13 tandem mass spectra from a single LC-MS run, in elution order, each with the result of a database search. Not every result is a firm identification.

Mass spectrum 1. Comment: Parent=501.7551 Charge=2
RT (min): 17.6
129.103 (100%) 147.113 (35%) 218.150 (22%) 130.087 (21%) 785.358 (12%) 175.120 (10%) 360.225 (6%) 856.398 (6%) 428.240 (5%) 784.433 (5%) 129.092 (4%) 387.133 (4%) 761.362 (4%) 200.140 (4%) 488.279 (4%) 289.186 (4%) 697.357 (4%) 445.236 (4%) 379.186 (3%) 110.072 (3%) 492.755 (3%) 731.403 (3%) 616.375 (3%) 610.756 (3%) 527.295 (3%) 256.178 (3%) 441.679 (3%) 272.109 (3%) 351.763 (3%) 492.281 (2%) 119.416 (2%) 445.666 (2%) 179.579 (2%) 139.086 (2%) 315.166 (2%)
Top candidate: C(pyrocam)KDKQAAAK, probability 75% / none of these, probability 25%
Peaks accounted for: 129.103 -> y1-H2O; 130.087 -> y1-NH3; 147.113 -> y1; 200.140 -> y2-H2O; 218.150 -> y2; 272.109 -> b2; 289.186 -> y3; 360.225 -> y4; 387.133 -> b3; 488.279 -> y5; 492.755 -> precursor-H2O++; 616.375 -> y6; 731.403 -> y7; 785.358 -> b7; 856.398 -> b8

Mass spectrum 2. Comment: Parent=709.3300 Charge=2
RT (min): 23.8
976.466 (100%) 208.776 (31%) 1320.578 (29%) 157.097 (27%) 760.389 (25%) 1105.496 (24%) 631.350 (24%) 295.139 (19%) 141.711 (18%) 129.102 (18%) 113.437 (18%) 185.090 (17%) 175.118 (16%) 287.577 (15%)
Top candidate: PSQESEENTAAVR, probability 99%
Error: -1.9 ppm
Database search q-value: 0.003
Taxon: Homo sapiens
Peaks accounted for: 157.097 -> a2; 175.118 -> y1; 185.090 -> b2; 295.139 -> b3-H2O; 631.350 -> y6; 760.389 -> y7; 976.466 -> y9; 1105.496 -> y10; 1320.578 -> y12

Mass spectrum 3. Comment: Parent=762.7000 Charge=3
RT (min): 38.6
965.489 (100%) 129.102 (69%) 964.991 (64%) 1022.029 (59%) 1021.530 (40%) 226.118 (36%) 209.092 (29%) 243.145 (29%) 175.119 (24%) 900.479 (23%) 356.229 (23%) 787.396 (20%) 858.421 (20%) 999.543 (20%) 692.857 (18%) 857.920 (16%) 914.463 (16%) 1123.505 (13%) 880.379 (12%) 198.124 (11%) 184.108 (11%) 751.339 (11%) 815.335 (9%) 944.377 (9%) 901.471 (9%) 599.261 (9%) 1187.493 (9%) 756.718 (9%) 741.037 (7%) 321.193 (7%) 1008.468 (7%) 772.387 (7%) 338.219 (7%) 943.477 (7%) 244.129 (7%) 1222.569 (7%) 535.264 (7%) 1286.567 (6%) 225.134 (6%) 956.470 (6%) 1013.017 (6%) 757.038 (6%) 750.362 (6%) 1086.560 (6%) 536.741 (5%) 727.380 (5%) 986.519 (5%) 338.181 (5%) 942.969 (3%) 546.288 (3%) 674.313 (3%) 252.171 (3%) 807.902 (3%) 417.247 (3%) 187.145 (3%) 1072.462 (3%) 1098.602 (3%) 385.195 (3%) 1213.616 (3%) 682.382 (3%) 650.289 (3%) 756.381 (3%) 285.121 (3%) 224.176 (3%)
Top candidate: KGGDQTSLLVVDKETDNM(ox)YR picked at isotope +1, probability 90%
Peaks accounted for: 175.119 -> y1; 225.134 -> b3-H2O; 226.118 -> b3-NH3; 243.145 -> b3; 338.181 -> y2; 385.195 -> b8-H2O++; 535.264 -> y4-CH4SO; 536.741 -> y8++; 599.261 -> y4; 650.289 -> y5-CH4SO; 674.313 -> b7; 727.380 -> b14-NH3++; 741.037 -> precursor-CH4SO+++; 751.339 -> y6-CH4SO; 787.396 -> b8; 815.335 -> y6; 880.379 -> y7-CH4SO; 900.479 -> b9; 944.377 -> y7; 999.543 -> b10; 1072.462 -> y8; 1123.505 -> y9-CH4SO; 1187.493 -> y9; 1222.569 -> y10-CH4SO; 1286.567 -> y10

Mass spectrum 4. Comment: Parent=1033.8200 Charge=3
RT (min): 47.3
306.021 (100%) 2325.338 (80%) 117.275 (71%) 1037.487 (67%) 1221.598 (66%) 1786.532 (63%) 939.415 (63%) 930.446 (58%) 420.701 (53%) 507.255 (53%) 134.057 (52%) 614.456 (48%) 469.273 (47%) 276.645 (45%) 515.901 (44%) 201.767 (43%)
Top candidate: GFSSSSKDQIAIPEDTPENTETASVC(cam)TKV picked at isotope +1, probability 55% / none of these, probability 45%
Peaks accounted for: 507.255 -> y4; 939.415 -> y17++; 1037.487 -> b10; 1221.598 -> b12

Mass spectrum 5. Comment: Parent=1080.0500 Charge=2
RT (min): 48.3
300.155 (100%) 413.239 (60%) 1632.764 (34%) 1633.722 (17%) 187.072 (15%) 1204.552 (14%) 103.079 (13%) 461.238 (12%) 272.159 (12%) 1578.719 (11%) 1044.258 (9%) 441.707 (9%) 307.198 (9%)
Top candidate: GEILIGGQSVTMGYYKNEAK picked at isotope +1, probability 90%
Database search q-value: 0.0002
Taxon: Homo sapiens
Peaks accounted for: 187.072 -> b2; 272.159 -> a3; 300.155 -> b3; 413.239 -> b4; 461.238 -> y4; 1204.552 -> y10; 1632.764 -> y15

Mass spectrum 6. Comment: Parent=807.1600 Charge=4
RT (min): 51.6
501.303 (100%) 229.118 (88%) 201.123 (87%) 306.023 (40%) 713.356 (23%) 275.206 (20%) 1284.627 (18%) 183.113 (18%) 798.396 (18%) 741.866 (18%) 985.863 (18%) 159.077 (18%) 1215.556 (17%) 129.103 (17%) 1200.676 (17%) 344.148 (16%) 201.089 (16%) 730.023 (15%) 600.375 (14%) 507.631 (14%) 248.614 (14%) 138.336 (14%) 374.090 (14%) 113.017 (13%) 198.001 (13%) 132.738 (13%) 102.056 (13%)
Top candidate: IDLDAEEENIQEGPKETIEIETQVPEKK picked at isotope +1, probability 55% / none of these, probability 45%
Peaks accounted for: 102.056 -> imm. E; 129.103 -> y1-H2O; 201.123 -> a2; 229.118 -> b2; 275.206 -> y2; 344.148 -> int DLD; 501.303 -> y4; 600.375 -> y5

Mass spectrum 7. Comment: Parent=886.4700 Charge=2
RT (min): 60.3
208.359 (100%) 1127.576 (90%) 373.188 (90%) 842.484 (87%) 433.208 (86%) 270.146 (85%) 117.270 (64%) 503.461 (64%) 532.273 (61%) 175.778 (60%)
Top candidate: (ac)-NIYVLQELDNPGAKR, probability 35% / none of these, probability 65%
Peaks accounted for: 270.146 -> b2; 433.208 -> b3; 532.273 -> b4; 1127.576 -> y10

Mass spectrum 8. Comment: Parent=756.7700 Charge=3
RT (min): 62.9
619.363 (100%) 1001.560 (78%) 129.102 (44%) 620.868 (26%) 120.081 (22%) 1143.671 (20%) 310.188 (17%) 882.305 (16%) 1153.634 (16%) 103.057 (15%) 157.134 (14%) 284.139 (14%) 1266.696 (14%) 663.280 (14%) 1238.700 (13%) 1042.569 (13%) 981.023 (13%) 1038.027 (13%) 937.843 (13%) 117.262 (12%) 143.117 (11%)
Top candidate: AIGSQIRDQLALPWVPPHLR picked at isotope +1, probability 60% / none of these, probability 40%
Peaks accounted for: 157.134 -> a2; 284.139 -> int PW; 310.188 -> y5++; 619.363 -> y5; 1001.560 -> y8; 1153.634 -> b11; 1266.696 -> b12

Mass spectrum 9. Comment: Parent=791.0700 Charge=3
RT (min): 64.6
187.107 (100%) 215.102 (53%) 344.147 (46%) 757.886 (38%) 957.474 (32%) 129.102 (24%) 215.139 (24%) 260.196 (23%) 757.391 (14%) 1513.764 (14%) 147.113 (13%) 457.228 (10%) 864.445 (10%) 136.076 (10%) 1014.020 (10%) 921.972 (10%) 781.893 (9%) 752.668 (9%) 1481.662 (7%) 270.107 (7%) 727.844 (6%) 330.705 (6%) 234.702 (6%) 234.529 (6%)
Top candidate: DVELADTLPEGDREALWAELK picked at isotope +1, probability 90%
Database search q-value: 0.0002
Taxon: Homo sapiens
Peaks accounted for: 129.102 -> y1-H2O; 147.113 -> y1; 187.107 -> a2; 215.102 -> b2; 215.139 -> int TL; 260.196 -> y2; 344.147 -> b3; 457.228 -> b4; 757.391 -> y13++; 757.886 -> y13++ iso1; 864.445 -> y15++; 921.972 -> y16++; 957.474 -> y17++; 1014.020 -> y18++; 1513.764 -> y13

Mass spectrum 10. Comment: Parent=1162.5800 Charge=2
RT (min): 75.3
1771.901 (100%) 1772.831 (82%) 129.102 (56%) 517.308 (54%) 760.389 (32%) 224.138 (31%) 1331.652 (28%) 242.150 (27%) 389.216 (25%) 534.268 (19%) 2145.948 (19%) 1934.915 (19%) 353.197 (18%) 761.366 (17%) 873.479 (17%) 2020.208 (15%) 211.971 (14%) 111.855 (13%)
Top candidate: QIFKLLQAPFTDC(cam)GDGPM(ox)LR picked at isotope +1, probability 25% / none of these, probability 75%
Peaks accounted for: 224.138 -> b2-H2O; 242.150 -> b2; 389.216 -> b3; 517.308 -> b4; 761.366 -> y7; 1934.915 -> y17

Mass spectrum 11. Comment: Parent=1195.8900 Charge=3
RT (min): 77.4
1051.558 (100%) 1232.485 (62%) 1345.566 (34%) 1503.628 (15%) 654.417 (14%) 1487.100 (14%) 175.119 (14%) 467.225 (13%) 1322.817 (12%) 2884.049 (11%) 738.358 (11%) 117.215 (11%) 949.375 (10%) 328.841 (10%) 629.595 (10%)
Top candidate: KDAILLTDAFDFTDQC(cam)LNSALGC(cam)YDGNVYER picked at isotope +1, probability 55% / none of these, probability 45%
Peaks accounted for: 175.119 -> y1; 467.225 -> y3; 654.417 -> b6; 1232.485 -> y10; 1345.566 -> y11; 1503.628 -> y13

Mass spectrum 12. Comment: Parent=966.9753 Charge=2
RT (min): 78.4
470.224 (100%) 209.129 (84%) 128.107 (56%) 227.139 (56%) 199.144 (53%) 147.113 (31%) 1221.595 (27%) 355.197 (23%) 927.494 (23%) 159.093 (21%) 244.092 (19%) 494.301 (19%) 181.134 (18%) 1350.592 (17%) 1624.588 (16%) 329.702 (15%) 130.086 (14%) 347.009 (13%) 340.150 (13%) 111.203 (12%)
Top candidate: (ac)-IAQDLEMYGVNYFSIK, probability 40% / none of these, probability 60%
Peaks accounted for: 128.107 -> a1; 130.086 -> y1-NH3; 147.113 -> y1; 199.144 -> a2; 209.129 -> b2-H2O; 227.139 -> b2; 244.092 -> int QD; 355.197 -> b3; 470.224 -> b4; 494.301 -> y4; 927.494 -> y8; 1221.595 -> y10

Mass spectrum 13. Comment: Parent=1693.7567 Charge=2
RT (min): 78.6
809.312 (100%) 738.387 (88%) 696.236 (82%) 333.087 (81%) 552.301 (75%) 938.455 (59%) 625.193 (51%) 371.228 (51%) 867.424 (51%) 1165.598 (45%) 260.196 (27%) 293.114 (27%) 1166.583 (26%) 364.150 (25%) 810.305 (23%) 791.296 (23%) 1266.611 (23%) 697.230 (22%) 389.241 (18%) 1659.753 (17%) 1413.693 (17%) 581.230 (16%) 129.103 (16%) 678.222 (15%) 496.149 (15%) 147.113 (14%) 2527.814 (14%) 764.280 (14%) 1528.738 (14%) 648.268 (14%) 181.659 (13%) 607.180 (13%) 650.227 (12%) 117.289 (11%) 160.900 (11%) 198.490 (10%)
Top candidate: IN(deam)GC(cam)YEALSGGATTEGFEDFTGGIAEWYELK, probability 90%
Error: +0.5 ppm
Taxon: Homo sapiens
Peaks accounted for: 129.103 -> y1-H2O; 147.113 -> y1; 260.196 -> y2; 293.114 -> int YE; 333.087 -> int N(deam)GC(cam); 364.150 -> int YEA; 371.228 -> y3-H2O; 389.241 -> y3; 496.149 -> int N(deam)GC(cam)Y; 552.301 -> y4; 738.387 -> y5; 791.296 -> b7-H2O; 809.312 -> b7; 867.424 -> y6; 938.455 -> y7; 1165.598 -> y10; 1413.693 -> y12; 1528.738 -> y13

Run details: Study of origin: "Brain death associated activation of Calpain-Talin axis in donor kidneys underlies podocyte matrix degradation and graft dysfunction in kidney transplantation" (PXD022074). In terms of species, the sample is from Homo sapiens. Digest: trypsin. The mass spectrometer used for acquisition was Q Exactive HF.